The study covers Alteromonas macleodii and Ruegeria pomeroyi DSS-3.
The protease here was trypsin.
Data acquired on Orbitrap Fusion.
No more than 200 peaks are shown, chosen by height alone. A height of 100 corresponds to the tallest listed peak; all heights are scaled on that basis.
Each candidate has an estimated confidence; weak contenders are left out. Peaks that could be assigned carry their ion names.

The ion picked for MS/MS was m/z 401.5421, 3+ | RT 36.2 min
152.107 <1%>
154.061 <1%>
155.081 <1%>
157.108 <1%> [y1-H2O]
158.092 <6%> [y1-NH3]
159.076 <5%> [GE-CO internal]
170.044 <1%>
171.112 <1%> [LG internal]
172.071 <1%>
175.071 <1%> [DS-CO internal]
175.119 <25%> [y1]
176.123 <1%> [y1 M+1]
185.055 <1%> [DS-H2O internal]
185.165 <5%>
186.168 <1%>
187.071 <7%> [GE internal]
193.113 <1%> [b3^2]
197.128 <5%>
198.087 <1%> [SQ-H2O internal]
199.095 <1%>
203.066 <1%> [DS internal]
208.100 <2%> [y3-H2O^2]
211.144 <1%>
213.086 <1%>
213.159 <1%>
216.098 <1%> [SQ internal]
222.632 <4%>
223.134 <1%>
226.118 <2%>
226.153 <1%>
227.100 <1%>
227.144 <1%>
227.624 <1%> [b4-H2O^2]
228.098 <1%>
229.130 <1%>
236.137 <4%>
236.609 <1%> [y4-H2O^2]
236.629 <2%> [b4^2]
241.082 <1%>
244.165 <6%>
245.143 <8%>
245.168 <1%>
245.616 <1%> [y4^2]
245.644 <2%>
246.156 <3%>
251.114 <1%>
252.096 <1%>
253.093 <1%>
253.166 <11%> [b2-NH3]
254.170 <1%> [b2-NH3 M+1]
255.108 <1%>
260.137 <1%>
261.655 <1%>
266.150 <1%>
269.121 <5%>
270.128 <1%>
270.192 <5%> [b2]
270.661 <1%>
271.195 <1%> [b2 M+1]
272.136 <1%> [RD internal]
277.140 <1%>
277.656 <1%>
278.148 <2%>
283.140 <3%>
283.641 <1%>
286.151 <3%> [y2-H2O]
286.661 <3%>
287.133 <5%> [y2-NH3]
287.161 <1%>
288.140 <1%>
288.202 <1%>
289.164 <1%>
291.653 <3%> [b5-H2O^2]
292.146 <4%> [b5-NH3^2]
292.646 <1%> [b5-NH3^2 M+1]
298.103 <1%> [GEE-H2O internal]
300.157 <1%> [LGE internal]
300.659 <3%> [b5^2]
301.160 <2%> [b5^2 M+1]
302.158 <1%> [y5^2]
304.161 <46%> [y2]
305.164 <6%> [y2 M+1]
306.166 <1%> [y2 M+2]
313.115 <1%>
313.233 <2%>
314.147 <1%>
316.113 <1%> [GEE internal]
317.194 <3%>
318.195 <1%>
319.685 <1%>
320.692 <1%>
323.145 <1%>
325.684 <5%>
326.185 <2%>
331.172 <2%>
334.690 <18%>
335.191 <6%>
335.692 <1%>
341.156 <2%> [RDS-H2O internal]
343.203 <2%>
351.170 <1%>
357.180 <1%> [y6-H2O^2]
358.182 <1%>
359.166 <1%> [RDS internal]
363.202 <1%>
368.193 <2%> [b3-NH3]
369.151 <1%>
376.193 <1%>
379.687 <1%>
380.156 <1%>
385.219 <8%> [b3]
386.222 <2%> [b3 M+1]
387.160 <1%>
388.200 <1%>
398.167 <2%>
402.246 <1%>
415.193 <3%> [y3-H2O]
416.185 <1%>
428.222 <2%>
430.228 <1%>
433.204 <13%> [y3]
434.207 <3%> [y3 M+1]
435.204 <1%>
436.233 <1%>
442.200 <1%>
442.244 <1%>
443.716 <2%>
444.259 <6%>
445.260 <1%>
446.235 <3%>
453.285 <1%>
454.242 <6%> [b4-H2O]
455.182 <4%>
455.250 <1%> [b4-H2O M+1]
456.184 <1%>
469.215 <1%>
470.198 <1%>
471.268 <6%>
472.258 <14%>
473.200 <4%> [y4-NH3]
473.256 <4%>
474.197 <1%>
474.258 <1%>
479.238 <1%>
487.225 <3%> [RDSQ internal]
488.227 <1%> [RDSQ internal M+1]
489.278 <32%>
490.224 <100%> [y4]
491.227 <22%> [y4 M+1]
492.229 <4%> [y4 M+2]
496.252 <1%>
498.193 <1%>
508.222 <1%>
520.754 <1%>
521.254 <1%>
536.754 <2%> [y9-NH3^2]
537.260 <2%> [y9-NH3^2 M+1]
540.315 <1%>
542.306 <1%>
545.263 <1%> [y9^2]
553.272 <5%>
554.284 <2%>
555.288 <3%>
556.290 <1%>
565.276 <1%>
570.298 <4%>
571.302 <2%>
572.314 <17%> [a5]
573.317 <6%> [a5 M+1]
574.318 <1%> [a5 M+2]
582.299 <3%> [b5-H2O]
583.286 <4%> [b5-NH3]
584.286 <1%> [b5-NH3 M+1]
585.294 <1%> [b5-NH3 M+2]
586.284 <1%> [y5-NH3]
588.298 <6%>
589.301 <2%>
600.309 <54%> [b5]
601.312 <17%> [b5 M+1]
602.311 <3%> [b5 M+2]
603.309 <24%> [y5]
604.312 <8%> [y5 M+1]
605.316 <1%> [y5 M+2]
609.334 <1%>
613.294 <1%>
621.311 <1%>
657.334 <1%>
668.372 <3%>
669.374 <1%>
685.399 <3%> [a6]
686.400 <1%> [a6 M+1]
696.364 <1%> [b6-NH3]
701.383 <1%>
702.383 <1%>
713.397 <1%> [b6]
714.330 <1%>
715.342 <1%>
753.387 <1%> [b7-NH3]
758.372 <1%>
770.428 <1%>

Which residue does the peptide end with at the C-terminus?
R, arginine.

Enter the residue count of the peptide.
Residue count: 10.

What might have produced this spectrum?
LRDSQLGEER [confident]
Looks chimeric with: ANHNAIHQATVEAAR (4+, m/z 401.46): y2 (246.156), y3 (317.194), b3 (323.145), y4 (446.235), b5 (508.222), b6 (621.311), b7 (758.372)